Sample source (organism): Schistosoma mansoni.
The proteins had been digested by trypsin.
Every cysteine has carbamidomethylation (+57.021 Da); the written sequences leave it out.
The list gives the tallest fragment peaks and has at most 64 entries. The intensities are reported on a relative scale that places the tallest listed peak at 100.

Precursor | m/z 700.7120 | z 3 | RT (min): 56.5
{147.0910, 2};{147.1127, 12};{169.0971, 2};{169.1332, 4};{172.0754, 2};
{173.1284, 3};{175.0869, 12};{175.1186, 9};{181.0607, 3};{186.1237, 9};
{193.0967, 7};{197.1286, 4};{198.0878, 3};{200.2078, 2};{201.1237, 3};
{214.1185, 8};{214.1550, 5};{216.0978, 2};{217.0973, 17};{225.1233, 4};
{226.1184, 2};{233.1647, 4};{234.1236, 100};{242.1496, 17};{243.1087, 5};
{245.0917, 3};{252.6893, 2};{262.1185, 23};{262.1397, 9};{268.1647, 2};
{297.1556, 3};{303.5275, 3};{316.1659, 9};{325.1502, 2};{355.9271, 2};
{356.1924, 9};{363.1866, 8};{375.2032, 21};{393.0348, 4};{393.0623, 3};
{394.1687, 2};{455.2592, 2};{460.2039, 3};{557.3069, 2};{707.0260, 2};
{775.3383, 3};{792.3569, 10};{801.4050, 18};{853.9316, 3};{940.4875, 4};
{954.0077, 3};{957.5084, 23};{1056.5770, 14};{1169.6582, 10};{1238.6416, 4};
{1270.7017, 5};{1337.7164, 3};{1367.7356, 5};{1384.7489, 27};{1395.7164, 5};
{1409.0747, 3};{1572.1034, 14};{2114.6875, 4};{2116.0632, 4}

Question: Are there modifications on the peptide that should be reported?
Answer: No, nothing to report.

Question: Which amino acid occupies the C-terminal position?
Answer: Residue: lysine (K).

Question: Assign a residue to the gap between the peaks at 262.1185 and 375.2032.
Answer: Delta = 113.0847; match: leucine or isoleucine (L/I) (residue mass 113.0841).

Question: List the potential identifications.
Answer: NFLQNVNTIVRPNLNTDK
Conf.: very strong, 99%

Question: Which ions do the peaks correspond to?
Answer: 147.1127 y1; 186.1237 int. NV-CO; 198.0878 int. NT-H2O; 214.1185 int. NV; 214.1550 int. LQ-CO; 216.0978 int. NT; 234.1236 a2; 242.1496 int. LQ; 243.1087 int. QN; 245.0917 b2-NH3; 262.1185 b2; 262.1397 y2; 356.1924 int. LQN; 363.1866 y3; 375.2032 b3; 455.2592 int. LQNV; 460.2039 y4-NH3; 801.4050 y7; 940.4875 y8-NH3; 957.5084 y8; 1056.5770 y9; 1169.6582 y10; 1270.7017 y11; 1367.7356 y12-NH3; 1384.7489 y12

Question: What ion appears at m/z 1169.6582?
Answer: What appears at m/z 1169.6582 is y10, namely the last 10 residues (IVRPNLNTDK), charge 1+.

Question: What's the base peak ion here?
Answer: The ion at m/z 234.1236 is a2, corresponding to the first 2 residues (NF), charge 1+, minus CO.

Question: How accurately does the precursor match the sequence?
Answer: The calculated m/z is 700.7114, so the error is +0.9 ppm.

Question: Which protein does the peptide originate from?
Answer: Smp_200440 (A0A3Q0KUM9), residues 131 to 148.